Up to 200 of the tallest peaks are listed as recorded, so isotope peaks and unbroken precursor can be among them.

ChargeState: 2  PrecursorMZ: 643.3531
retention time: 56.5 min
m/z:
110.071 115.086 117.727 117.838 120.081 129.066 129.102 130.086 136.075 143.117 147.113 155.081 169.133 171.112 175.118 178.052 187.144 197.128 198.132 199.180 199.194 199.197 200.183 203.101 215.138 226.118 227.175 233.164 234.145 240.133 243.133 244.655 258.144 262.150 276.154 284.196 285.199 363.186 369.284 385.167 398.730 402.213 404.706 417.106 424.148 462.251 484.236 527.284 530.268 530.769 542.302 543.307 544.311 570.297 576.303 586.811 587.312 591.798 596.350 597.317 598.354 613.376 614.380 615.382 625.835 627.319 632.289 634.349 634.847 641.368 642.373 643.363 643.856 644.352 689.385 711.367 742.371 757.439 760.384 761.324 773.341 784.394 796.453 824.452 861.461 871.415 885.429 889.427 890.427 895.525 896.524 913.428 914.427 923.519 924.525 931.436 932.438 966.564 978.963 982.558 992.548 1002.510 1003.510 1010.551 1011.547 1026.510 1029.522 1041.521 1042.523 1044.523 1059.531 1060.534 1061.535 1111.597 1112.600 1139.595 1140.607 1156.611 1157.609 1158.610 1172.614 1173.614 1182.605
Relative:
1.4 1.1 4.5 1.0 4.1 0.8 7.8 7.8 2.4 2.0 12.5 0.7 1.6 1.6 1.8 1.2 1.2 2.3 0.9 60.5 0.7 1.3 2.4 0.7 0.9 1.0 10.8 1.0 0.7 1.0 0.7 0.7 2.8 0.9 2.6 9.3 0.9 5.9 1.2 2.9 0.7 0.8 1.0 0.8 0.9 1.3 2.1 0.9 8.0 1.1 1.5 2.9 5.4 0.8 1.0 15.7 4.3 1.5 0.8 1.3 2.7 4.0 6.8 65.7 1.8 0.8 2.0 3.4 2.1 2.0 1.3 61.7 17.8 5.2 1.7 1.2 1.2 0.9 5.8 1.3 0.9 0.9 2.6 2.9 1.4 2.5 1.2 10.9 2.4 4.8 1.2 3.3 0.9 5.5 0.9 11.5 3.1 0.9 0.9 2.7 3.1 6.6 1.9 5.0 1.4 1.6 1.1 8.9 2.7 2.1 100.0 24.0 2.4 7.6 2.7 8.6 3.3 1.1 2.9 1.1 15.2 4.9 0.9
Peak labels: nothing assigned
Call: no reliable match
Measured neutral mass: 1284.692 Da

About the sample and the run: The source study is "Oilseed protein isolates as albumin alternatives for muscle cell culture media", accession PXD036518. The sample: organism: Brassica napus; material: rapeseed protein isolate; extract: alkaline extraction, acid precipitation, soluble at pH 7.2, ultrafiltration 3 kDa. Digested with trypsin. Data were collected with HCD fragmentation on Orbitrap Exploris 480.